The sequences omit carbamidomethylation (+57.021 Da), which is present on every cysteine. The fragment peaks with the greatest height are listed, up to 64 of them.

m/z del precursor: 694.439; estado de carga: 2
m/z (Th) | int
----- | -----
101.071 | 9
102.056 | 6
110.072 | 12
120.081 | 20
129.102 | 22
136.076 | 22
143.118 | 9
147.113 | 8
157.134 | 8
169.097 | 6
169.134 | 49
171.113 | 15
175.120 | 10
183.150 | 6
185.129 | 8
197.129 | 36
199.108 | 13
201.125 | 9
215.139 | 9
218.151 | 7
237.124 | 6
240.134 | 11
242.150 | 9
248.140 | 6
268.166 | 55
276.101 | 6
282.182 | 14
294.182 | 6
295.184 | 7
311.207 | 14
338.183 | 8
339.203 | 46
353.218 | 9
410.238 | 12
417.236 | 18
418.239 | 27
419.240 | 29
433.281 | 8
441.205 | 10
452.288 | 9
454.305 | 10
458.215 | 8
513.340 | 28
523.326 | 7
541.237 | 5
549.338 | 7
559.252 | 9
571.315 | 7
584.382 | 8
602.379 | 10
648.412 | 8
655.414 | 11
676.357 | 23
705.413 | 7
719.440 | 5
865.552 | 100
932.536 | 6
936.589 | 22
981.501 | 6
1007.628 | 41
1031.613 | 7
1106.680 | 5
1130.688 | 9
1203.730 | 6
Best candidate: IAPVAAPLAAPVVAK [near certain]
Calculated monoisotopic mass: 1386.8599 Da; Backbone bonds with an ion: 10 of 14; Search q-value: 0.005; Termini: one end was not made by the enzyme
Matched peaks: 129.102: y1-H2O, 147.113: y1, 157.134: a2, 185.129: b2, 201.125: y2-NH3, 218.151: y2, 240.134: internal AAP, 242.150: internal VAA, 268.166: internal APV, 282.182: b3, 339.203: internal APVA, 353.218: internal AAPL, 433.281: y9++, 452.288: b5, 513.340: y5, 523.326: b6, 549.338: internal PVAAPL, 584.382: y6, 602.379: y13++, 655.414: y7, 865.552: y9, 936.589: y10, 1007.628: y11

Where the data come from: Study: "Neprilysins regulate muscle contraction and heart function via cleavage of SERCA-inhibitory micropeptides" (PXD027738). Source organism: Drosophila melanogaster. Sample details: material: third instar larvae; genotype: mef2-Gal4 > UAS-Nep4A::roGFP (muscle overexpression of GFP-tagged Nep4); treatment: bait: Nep4A::roGFP; extract: anti-GFP pull-down, on-bead tryptic digest. The digestion used trypsin. Acquired on Q Exactive.